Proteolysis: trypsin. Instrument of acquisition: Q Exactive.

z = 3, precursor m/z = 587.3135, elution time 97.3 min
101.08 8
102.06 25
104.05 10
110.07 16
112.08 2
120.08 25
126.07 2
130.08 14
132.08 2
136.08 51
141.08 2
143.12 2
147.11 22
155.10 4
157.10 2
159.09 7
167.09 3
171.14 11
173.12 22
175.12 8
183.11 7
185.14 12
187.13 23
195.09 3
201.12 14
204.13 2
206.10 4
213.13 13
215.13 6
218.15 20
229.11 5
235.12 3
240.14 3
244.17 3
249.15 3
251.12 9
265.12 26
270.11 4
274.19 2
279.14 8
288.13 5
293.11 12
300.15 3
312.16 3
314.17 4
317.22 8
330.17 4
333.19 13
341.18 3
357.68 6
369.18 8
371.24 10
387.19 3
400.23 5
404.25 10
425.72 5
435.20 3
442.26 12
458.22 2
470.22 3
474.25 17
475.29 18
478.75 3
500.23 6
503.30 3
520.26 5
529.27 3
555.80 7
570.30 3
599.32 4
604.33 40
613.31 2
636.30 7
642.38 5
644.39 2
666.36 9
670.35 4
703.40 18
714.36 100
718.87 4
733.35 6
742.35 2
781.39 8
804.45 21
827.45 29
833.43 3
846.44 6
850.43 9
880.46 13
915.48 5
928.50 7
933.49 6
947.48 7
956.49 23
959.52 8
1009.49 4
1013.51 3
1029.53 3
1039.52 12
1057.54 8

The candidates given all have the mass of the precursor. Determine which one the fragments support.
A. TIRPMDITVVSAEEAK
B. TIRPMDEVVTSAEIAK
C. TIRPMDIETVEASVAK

TIRPMDIETVEASVAK, labeled C. Matches (b and y ions) = 8 for A, 5 for B and 16 for C.

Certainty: 99%
Fragment matches: 218.15 (y2), 317.22 (y3), 404.25 (y4), 475.29 (y5), 604.33 (y6), 703.40 (y7), 804.45 (y8), 933.49 (y9), 371.24 (b3), 714.36 (b6), 357.68 (b6++), 827.45 (b7), 956.49 (b8), 478.75 (b8++), 1057.54 (b9), 529.27 (b9++), 915.48 (y9-H2O), 1039.52 (b9-H2O), 520.26 (b9-H2O++), 570.30 (b10-NH3++), 928.50 (a8), 300.15 (VEA internal), 387.19 (VEAS internal), 500.23 (RPMD internal), 102.06 (imm E), 104.05 (imm M)